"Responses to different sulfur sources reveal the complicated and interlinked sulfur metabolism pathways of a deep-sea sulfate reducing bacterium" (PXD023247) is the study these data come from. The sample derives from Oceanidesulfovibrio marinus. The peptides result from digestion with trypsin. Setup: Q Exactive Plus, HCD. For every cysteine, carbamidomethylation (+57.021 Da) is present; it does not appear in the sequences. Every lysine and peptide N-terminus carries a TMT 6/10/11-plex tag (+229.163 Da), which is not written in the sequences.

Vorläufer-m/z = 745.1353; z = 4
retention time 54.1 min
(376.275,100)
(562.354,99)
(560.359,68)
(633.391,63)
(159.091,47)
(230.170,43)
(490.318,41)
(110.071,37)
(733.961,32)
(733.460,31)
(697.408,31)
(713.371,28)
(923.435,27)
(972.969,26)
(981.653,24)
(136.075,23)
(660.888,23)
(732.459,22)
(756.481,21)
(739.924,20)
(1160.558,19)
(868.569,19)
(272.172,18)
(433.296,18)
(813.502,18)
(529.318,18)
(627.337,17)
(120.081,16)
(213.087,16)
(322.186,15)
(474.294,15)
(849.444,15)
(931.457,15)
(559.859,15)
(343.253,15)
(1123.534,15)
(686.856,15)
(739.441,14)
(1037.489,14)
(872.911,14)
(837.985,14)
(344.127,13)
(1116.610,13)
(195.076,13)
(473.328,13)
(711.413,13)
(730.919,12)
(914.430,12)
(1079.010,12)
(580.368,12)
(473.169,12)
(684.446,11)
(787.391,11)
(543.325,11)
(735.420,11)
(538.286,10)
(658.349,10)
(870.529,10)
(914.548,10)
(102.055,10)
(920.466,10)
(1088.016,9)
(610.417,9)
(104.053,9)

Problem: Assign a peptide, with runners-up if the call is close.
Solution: LMPNMDVWRPCDTVETAVAWK [very high]

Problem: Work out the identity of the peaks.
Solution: 102.055 [imm. E]; 104.053 [imm. M]; 159.091 [imm. W]; 230.170 [intact tag]; 343.253 [b1]; 376.275 [y1]; 474.294 [b2]; 562.354 [y2]; 633.391 [y3]; 686.856 [b9²⁺]; 732.459 [y4]; 872.911 [b12²⁺]; 914.430 [b6-NH3]; 923.435 [b13²⁺]; 931.457 [b6]; 972.969 [b14²⁺]; 1037.489 [b15²⁺]; 1079.010 [b16-H2O²⁺]; 1088.016 [b16²⁺]; 1123.534 [b17²⁺]

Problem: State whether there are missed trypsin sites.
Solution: No site was missed.

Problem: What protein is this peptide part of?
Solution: Transketolase (tkt, A0A6P1ZK50), residues 488 to 508.

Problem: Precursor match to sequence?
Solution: That is an error of +1.9 ppm, since the calculated m/z is 745.1339.